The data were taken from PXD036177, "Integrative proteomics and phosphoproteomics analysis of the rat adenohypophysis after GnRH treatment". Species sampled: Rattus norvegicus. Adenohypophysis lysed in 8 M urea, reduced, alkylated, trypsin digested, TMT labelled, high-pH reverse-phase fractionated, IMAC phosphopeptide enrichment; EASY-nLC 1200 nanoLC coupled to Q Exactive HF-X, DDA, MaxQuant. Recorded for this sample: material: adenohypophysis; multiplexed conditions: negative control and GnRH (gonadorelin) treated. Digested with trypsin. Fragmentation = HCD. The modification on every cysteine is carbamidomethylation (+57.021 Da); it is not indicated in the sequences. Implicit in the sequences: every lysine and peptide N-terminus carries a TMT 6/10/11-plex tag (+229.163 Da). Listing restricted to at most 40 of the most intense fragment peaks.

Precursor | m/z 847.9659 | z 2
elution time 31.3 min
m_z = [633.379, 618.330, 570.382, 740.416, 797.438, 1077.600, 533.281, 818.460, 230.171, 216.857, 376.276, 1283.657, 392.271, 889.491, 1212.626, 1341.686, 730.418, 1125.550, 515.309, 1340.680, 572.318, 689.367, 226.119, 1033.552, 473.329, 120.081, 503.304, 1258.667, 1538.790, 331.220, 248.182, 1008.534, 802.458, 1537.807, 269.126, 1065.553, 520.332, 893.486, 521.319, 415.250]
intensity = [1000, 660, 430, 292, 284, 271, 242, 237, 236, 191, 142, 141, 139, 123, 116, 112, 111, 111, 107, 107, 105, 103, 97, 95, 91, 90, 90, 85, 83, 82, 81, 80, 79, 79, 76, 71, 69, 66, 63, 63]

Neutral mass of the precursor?
1693.917 Da, calculated as (m/z − 1.00728) × 2.

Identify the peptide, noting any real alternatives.
TTAN[Deamidated]AIYCPPK
Match probability: 99%

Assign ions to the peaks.
m/z 230.171: intact tag
m/z 331.220: b1+
m/z 376.276: y1+
m/z 473.329: y2+
m/z 503.304: b3+
m/z 570.382: y3+
m/z 618.330: b4+
m/z 689.367: b5+
m/z 730.418: y4+
m/z 802.458: b6+
m/z 893.486: y5+
m/z 1077.600: y7+
m/z 1125.550: b8+

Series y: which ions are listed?
y1, y2, y3, y4, y5 and y7.

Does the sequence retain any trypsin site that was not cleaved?
No missed sites.

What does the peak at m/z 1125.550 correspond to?
Ion b8+ is the peak at m/z 1125.550: the first 8 residues (TTANAIYC), charge 1+.